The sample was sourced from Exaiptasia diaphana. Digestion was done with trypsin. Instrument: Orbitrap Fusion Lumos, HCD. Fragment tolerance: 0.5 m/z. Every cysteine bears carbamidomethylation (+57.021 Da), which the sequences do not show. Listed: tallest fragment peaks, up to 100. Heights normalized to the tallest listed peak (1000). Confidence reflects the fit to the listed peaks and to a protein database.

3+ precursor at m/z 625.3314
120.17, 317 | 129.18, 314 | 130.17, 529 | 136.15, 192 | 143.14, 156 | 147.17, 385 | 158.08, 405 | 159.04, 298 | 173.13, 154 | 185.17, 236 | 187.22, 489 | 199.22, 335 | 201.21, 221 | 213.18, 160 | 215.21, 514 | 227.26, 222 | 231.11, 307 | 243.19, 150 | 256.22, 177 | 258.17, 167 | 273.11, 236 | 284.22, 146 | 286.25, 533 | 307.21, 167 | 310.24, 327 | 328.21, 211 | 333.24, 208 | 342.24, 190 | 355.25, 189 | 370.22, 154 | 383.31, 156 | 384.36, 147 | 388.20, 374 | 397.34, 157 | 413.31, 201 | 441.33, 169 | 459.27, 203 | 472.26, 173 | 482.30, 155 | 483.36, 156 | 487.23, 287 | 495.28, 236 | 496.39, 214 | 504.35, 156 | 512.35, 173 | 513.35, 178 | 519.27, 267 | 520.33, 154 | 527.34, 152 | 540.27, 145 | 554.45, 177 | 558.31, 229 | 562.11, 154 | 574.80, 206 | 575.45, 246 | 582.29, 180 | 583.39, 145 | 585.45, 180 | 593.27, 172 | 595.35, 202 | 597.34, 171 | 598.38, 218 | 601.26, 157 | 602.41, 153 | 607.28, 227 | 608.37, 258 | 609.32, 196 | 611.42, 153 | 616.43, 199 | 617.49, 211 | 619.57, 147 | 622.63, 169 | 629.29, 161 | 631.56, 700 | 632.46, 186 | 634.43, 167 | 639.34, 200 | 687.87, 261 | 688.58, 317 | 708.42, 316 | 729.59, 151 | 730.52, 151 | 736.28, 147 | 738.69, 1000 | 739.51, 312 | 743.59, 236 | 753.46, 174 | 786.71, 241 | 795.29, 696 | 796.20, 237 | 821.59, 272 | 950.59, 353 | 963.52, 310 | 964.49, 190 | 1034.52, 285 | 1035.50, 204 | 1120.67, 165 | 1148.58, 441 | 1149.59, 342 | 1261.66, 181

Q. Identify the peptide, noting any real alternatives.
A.
- GDILTLLNASNKDWWK 99%

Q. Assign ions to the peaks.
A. 738.69 [y12++]; 631.56 [y10++]; 795.29 [y13++]; 286.25 [b3]; 130.17 [y1-NH3]; 1148.58 [y9]; 147.17 [y1]; 1149.59 [y9 iso1]; 129.18 [y1-H2O]; 963.52 [y7]; 1034.52 [y8]; 519.27 [y3]; 687.87 [y11++]; 333.24 [y2]; 574.80 [y9++]; 1035.50 [y8 iso1]; 595.35 [b6-H2O]; 964.49 [y7 iso1]; 1261.66 [y10]; 585.45 [a6]; 634.43 [y4]; 258.17 [a3]; 482.30 [b5-H2O or y7++]; 173.13 [b2]; 619.57 [precursor-H2O+++]

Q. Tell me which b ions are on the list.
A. b2 and b3.

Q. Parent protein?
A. Spectrin alpha chain (A0A913XIN2), residues 993 to 1008.

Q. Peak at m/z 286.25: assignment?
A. The peak at m/z 286.25 comes from b3, that is, the first 3 residues (GDI), charge 1+.

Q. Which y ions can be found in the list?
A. y1, y2, y3, y4, y7, y8, y9, y10, y11, y12 and y13.